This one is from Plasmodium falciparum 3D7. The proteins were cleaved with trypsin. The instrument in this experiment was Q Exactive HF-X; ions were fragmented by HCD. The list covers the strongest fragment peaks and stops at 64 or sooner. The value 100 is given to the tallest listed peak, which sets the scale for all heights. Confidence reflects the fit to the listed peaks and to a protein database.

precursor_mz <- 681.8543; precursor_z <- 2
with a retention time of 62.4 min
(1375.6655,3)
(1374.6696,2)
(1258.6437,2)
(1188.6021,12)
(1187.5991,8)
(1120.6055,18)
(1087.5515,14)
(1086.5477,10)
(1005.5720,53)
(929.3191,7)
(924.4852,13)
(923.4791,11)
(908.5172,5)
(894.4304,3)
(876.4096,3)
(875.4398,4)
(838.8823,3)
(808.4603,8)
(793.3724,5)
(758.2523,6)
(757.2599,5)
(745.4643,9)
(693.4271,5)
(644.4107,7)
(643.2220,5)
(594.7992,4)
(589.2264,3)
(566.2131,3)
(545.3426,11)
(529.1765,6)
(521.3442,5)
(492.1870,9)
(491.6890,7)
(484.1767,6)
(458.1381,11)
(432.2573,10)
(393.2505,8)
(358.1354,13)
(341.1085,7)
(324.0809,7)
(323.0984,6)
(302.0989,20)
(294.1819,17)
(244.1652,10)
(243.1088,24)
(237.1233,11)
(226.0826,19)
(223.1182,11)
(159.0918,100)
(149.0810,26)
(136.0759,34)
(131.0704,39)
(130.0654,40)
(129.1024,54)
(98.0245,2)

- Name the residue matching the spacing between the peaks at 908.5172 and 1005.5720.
  The distance between the peaks is 97.0548, which fits the residue mass of proline (P), 97.0528.

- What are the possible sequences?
  NQDPYTVLGLSR
Assignment confidence: 99%
Alternatives: none in contention

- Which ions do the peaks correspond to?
  136.0759 imm(Y) | 226.0826 b2-NH3 | 243.1088 b2 | 341.1085 b3-NH3 | 358.1354 b3 | 432.2573 y4 | 545.3426 y5 | 644.4107 y6 | 745.4643 y7 | 908.5172 y8 | 1005.5720 y9 | 1120.6055 y10 | 1188.6021 b11

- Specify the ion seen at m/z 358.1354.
  The ion at m/z 358.1354 is b3, corresponding to the first 3 residues (NQD), charge 1+.